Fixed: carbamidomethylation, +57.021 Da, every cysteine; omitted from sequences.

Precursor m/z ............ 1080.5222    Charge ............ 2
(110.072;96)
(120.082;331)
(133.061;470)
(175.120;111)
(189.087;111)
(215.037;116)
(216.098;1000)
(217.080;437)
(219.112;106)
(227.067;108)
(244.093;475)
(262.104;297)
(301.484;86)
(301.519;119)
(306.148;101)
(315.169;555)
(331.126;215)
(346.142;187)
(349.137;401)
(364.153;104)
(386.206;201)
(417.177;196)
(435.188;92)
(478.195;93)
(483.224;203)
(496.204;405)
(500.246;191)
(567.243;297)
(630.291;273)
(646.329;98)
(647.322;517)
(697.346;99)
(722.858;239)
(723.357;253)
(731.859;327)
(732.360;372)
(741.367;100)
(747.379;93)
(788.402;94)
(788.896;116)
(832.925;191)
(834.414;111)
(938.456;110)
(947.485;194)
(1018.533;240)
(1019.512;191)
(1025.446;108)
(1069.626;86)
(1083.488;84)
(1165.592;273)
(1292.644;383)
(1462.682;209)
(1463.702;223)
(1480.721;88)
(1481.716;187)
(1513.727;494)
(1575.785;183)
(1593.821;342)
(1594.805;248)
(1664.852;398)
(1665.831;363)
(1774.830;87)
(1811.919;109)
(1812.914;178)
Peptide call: TNVANFPGHSGPITSIAFSEN
Posterior probability: 0.99
Calculated mass: 2159.0283 Da
Share of listed intensity explained: 71%
Cleavages seen: 14 of 20
Neutral mass: 2159.030 Da
Residues whose order the peaks leave open: T1-N2, P7-H9, S10-I13
Assignments:
| m/z | ion |
|---|---|
| 133.06 | y1 |
| 262.10 | y2 |
| 349.14 | y3 |
| 496.20 | y4 |
| 567.24 | y5 |
| 1513.73 | y15 |
| 1774.83 | y17 |
| 216.10 | b2 |
| 315.17 | b3 |
| 386.21 | b4 |
| 500.25 | b5 |
| 647.32 | b6 |
| 938.46 | b9 |
| 1292.64 | b13 |
| 697.35 | b14++ |
| 1480.72 | b15 |
| 1593.82 | b16 |
| 1664.85 | b17 |
| 832.93 | b17++ |
| 1811.92 | b18 |
| 244.09 | y2-H2O |
| 331.13 | y3-H2O |
| 478.20 | y4-H2O |
| 483.22 | b5-NH3 |
| 630.29 | b6-NH3 |
| 1463.70 | b15-NH3 |
| 731.86 | b15-H2O++ |
| 732.36 | b15-NH3++ |
| 1575.79 | b16-H2O |
| 788.40 | b16-H2O++ |
| 788.90 | b16-NH3++ |
| 189.09 | internal-TS |
| 219.11 | internal-AF |
| 306.15 | internal-AFS |
| 346.14 | internal-FSE-H2O |
| 364.15 | internal-FSE |
| 435.19 | internal-AFSE |
| 110.07 | imm(H) |
| 120.08 | imm(F) |
| 1812.91 | b18 M+1 |

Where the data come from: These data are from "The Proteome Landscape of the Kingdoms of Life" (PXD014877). Experimental condition: organism: Gallus gallus; fraction: high-pH fraction 7. For digestion, trypsin was used. Fragmentation: HCD; instrument: Q Exactive.